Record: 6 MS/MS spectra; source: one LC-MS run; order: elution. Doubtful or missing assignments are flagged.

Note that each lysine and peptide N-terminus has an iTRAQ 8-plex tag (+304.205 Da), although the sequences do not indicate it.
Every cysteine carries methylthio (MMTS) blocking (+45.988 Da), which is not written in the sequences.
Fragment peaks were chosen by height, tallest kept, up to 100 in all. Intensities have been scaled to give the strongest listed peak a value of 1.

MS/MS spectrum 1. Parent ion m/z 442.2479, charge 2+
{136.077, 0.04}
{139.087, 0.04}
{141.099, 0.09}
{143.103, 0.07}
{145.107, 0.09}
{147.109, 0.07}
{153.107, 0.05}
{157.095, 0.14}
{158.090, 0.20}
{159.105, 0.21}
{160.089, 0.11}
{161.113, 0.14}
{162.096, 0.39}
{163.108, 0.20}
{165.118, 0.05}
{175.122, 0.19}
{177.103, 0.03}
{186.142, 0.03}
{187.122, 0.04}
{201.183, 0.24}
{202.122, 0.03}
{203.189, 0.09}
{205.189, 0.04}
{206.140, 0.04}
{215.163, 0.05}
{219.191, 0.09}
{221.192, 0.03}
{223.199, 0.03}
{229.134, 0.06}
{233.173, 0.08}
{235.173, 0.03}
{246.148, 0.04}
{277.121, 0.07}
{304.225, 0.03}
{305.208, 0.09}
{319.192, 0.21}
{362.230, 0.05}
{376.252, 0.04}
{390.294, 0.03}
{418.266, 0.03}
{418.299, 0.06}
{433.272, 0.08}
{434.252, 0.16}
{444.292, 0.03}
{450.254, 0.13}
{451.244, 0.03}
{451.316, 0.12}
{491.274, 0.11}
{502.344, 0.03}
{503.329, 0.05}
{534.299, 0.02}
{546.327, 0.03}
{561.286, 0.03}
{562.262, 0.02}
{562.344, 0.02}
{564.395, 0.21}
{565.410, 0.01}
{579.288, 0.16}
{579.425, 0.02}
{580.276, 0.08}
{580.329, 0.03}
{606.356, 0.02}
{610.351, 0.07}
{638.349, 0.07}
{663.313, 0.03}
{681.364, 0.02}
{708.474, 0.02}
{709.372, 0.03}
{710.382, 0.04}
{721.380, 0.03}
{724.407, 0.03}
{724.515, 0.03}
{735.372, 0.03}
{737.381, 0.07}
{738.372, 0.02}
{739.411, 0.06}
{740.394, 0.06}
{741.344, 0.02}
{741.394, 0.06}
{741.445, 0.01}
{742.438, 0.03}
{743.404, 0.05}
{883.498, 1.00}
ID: no confident match

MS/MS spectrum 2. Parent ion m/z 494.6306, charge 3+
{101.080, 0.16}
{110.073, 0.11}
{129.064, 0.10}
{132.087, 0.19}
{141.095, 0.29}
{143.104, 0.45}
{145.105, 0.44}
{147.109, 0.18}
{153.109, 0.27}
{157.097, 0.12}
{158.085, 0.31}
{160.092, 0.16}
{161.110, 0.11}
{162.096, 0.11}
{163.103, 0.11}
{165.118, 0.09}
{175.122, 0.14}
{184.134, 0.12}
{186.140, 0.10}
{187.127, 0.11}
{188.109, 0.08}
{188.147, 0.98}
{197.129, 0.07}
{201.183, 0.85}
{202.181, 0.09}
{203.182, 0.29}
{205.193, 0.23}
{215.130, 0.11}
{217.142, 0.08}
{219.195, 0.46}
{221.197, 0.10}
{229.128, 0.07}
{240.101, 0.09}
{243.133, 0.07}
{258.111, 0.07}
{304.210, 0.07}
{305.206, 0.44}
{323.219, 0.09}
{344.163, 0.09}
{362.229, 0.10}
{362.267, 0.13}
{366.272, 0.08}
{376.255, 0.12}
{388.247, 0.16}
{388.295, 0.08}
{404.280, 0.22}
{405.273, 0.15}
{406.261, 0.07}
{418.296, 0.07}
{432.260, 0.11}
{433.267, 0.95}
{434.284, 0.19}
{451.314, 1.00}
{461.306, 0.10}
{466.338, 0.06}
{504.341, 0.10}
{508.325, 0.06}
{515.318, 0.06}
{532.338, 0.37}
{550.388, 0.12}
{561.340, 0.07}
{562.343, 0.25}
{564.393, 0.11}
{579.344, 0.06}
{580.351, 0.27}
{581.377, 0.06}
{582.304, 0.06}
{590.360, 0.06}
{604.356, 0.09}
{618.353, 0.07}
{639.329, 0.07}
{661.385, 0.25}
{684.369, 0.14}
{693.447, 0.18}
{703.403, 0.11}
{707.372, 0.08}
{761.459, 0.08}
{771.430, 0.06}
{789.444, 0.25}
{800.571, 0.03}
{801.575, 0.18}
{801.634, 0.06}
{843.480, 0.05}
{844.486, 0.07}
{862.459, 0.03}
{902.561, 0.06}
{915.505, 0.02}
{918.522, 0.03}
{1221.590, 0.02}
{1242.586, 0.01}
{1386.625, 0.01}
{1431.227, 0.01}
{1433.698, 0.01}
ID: QVEQLEK, probability 0.85
Share of listed intensity explained: 27%
Cleavages seen: 6 of 6
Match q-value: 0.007
Assigned peaks: 405.273 -> a1 | 433.267 -> b1 | 434.284 -> y1-NH3 | 451.314 -> y1 | 504.341 -> a2 | 515.318 -> b2-NH3 | 532.338 -> b2 | 562.343 -> y2-H2O | 580.351 -> y2 | 661.385 -> b3 | 693.447 -> y3 | 771.430 -> b4-H2O | 789.444 -> b4

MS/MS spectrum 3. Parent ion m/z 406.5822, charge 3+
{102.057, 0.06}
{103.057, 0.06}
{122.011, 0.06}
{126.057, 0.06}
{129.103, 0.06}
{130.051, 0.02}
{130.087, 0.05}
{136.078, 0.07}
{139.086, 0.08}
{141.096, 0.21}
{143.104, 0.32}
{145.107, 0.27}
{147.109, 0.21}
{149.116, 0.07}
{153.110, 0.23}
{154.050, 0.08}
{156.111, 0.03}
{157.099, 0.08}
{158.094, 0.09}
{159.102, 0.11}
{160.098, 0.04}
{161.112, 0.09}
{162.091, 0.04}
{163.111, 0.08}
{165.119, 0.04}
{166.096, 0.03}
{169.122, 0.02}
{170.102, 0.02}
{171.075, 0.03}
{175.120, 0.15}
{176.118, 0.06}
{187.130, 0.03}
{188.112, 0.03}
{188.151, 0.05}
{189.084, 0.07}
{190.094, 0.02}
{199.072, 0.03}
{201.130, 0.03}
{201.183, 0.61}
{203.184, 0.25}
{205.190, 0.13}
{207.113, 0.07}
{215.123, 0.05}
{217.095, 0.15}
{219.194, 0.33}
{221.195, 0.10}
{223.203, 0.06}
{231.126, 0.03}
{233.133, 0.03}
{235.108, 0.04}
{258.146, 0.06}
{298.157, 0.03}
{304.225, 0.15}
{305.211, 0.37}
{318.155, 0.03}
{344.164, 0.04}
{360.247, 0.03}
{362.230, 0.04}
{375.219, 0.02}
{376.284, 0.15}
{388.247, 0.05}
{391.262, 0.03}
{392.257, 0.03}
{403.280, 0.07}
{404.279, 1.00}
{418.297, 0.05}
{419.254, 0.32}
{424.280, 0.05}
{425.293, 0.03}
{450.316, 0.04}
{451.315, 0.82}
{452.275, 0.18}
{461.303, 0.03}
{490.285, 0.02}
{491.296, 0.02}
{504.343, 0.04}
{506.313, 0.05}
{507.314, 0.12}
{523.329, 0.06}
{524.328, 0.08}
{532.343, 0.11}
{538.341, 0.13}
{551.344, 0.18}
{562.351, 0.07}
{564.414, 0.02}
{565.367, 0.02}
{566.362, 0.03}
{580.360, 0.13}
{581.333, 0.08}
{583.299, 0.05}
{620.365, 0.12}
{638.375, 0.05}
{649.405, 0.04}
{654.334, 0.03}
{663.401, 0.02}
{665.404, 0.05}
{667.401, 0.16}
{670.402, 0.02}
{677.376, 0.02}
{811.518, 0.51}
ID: unidentified

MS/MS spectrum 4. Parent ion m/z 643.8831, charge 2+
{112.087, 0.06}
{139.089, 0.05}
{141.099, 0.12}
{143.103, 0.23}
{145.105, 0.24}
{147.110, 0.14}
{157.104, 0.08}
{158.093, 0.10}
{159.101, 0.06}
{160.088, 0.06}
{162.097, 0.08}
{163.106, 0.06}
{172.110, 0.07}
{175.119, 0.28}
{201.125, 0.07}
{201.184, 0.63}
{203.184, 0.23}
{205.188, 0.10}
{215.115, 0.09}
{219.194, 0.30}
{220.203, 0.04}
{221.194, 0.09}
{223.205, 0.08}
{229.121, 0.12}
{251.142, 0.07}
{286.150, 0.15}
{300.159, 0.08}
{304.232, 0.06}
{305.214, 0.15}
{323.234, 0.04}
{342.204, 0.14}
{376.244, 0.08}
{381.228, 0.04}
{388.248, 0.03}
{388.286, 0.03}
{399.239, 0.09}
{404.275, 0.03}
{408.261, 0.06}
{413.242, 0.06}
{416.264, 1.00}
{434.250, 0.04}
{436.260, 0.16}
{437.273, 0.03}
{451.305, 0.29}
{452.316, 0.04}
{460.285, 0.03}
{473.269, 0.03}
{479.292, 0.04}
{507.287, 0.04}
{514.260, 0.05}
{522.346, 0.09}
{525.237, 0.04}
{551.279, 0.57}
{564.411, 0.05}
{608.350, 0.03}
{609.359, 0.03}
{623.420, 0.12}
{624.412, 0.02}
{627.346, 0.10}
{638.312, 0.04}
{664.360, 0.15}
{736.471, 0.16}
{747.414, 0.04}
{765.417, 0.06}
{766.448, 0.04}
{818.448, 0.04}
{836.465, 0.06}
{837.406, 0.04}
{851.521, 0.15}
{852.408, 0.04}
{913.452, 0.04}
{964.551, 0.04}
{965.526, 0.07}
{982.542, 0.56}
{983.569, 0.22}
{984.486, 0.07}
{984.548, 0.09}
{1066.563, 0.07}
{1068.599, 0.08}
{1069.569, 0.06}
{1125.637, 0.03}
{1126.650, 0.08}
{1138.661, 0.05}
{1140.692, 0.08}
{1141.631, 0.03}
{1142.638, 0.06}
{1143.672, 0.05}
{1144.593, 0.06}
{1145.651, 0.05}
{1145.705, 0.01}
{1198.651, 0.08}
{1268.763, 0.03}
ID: unknown

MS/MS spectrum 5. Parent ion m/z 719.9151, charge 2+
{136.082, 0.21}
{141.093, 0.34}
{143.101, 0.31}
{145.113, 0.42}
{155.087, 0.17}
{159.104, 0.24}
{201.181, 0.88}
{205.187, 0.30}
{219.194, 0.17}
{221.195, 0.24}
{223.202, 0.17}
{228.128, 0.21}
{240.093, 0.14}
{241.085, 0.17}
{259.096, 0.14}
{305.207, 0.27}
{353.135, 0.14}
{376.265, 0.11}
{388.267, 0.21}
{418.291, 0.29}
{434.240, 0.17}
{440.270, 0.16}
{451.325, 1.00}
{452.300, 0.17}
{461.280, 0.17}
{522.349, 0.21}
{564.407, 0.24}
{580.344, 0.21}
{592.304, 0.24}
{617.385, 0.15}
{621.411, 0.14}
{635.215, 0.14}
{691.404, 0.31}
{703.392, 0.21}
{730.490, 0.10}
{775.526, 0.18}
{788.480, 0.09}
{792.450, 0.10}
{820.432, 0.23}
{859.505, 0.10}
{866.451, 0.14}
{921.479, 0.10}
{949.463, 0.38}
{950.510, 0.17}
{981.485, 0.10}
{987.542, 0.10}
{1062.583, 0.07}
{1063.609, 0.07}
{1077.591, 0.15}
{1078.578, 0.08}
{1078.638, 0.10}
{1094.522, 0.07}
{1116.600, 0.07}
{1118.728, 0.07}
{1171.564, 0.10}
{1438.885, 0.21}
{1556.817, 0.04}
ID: unassigned

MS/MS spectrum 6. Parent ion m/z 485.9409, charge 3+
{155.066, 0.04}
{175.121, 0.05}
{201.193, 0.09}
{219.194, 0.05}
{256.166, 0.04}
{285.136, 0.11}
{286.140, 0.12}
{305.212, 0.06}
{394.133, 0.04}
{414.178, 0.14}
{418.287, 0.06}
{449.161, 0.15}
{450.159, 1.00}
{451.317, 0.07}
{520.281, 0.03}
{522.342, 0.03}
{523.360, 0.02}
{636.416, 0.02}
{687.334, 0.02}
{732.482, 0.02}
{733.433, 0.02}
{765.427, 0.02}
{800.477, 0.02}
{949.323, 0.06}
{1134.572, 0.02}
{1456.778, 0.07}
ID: unidentified

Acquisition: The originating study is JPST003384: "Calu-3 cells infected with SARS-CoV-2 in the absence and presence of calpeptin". Sample source (organism): Homo sapiens. Cell lysate proteins digested and fractionated (apparently cation exchange, CEX fractions); 85 min LC gradient on a TripleTOF 5600. Conditions of this sample: strain: Calu-3; material: cells. Cleaved with trypsin. MS used: TripleTOF 5600.